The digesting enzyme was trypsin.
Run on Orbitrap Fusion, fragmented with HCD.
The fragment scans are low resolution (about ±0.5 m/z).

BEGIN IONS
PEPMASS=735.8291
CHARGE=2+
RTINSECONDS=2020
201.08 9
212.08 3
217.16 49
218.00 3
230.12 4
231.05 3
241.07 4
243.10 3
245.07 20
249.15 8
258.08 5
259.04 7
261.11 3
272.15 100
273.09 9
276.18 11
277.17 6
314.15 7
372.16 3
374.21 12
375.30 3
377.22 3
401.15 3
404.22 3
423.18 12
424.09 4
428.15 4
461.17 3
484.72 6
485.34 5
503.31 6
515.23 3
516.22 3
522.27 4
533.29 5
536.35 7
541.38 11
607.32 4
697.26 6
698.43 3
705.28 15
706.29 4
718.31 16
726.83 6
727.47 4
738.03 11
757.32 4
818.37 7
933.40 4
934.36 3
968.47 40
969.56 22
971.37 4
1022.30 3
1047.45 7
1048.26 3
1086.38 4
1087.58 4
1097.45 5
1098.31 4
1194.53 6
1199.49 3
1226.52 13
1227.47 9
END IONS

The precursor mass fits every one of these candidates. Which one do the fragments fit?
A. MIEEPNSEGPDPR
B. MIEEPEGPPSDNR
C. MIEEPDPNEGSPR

A, sequence MIEEPNSEGPDPR. The counts of b and y ions that match are 11 for A, 9 for B and 9 for C.

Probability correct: 99%
Ions assigned: 217.16 (a2), 245.07 (b2), 272.15 (y2), 374.21 (b3), 375.30 (b3 iso1), 484.72 (y9(2+)), 503.31 (b4), 541.38 (y5), 697.26 (b6-NH3), 698.43 (b6-NH3 iso1), 726.83 (parent-H2O(2+)), 757.32 (y7), 968.47 (y9), 969.56 (y9 iso1), 1097.45 (y10), 1098.31 (y10 iso1), 1199.49 (b11), 1226.52 (y11), 1227.47 (y11 iso1)